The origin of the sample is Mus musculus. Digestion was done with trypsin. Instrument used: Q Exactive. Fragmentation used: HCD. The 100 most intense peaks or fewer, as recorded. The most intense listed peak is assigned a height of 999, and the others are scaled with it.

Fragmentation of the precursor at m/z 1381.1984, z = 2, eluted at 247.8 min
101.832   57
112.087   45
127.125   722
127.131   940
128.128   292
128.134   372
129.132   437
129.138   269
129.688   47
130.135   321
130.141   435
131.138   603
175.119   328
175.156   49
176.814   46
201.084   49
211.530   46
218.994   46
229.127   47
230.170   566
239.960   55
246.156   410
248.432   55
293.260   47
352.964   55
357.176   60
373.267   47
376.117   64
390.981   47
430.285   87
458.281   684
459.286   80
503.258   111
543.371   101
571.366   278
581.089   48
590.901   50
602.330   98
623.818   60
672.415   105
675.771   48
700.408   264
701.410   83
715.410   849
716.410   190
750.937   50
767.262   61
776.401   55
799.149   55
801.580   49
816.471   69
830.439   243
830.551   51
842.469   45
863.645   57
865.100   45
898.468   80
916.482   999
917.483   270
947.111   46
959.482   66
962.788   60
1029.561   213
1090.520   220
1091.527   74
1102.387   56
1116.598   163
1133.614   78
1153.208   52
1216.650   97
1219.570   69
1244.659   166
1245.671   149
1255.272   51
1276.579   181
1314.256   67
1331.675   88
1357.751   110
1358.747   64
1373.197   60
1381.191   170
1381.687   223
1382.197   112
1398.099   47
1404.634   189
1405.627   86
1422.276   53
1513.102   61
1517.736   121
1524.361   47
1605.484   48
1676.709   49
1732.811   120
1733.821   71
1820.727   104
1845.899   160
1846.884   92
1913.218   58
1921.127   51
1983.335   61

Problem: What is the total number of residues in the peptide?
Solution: Residues: 21.

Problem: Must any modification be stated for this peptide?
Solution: Yes, the peptide carries a TMT 6/10/11-plex tag on the N-terminus and succinylation on K1.

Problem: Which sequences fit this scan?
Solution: [TMT6plex]-K[Succinyl]LETDISQIQGEMEDIVQEAR
Probability correct: 90%
Competing matches: -

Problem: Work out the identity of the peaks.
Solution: 916.48 [b5]; 127.13 [reporter ion]; 715.41 [y6]; 127.13 [reporter ion]; 458.28 [b1]; 131.14 [reporter ion]; 230.17 [intact tag]; 129.13 [reporter ion]; 130.14 [reporter ion]; 246.16 [y2]; 128.13 [reporter ion]; 175.12 [y1]; 130.14 [reporter ion]; 128.13 [reporter ion]; 571.37 [b2]; 917.48 [b5 isotope]; 129.14 [reporter ion]; 700.41 [b3]; 830.44 [y7]; 1381.69 [p++ isotope]; 1090.52 [y9]; 1029.56 [b6]; 716.41 [y6 isotope]; 1404.63 [y12]; 1276.58 [y11]; 1381.19 [p++]; 1244.66 [b8]; 1116.60 [b7]; 1845.90 [y16]; 1245.67 [b8 isotope]; 1517.74 [y13]; 1732.81 [y15]; 1382.20 [p++ 2nd isotope]; 503.26 [y4]; 1357.75 [b9]; 672.42 [a3]; 543.37 [a2]; 602.33 [y5]; 1216.65 [a8]; 1846.88 [y16 isotope]; 430.29 [a1]; 1405.63 [y12 isotope]; 701.41 [b3 isotope]; 459.29 [b1 isotope]; 898.47 [b5-H2O]; 1091.53 [y9 isotope]; 1733.82 [y15 isotope]; 1219.57 [y10]; 959.48 [y8]; 376.12 [int MED]; 1358.75 [b9 isotope]; 357.18 [int VQE]; 201.08 [int EA]; 229.13 [y2-NH3]; 112.09 [imm. R-NH3]

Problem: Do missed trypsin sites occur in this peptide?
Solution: None present.

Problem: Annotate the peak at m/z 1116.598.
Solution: mz=1116.598; ion=b7; description=the first 7 residues (KLETDIS), charge 1+

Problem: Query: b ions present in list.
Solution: b1, b2, b3, b5, b6, b7, b8 and b9.